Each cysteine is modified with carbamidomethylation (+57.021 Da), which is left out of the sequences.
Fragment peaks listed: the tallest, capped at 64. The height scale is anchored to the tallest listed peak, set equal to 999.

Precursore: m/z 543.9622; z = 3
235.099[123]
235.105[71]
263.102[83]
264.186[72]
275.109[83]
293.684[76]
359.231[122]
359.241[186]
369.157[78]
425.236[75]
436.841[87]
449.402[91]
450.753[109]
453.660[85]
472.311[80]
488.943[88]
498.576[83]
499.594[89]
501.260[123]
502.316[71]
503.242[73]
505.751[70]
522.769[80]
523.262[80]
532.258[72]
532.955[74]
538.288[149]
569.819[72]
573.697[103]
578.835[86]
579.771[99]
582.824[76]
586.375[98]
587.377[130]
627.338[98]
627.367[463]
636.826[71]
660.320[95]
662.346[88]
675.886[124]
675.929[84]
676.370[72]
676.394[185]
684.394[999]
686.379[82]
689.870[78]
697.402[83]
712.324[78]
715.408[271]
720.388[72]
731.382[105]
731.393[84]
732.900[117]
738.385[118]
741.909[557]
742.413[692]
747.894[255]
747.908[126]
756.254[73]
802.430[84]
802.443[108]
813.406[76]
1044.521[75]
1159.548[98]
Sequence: FDNVRVPSENILAR
Probability correct: 99%
Formula: C71H116N22O22 | Precursor mass error: +0.8 ppm | Cleavages seen: 9 of 13 | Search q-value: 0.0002 | Taxon: Candidatus Lokiarchaeum | Precursor neutral mass: 1628.865 Da | Order taken from the database: V4-V6, L12-R14
Labelled peaks:
y3 359.241
y5 586.375
y5(2+) 293.684
y6 715.408
y7 802.443
y11(2+) 627.367
y12(2+) 684.394
y13(2+) 741.909
b2 263.102
b6 731.382
b9 1044.521
b9(2+) 522.769
b10(2+) 579.771
y6-H2O 697.402
y12-NH3(2+) 675.886
y13-H2O(2+) 732.900
a2 235.105
precursor-NH3(3+) 538.288
y12-NH3(2+) M+1 676.394
y13(2+) M+1 742.413

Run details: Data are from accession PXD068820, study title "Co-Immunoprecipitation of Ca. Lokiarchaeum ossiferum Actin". Source organism: Candidatus Lokiarchaeum ossiferum. The sample: material: formaldehyde-crosslinked cell lysate; treatment: IgG beads (control); extract: immunoprecipitation, on-bead digest. Proteolysis was carried out with trypsin. The peptides were measured on timsTOF HT.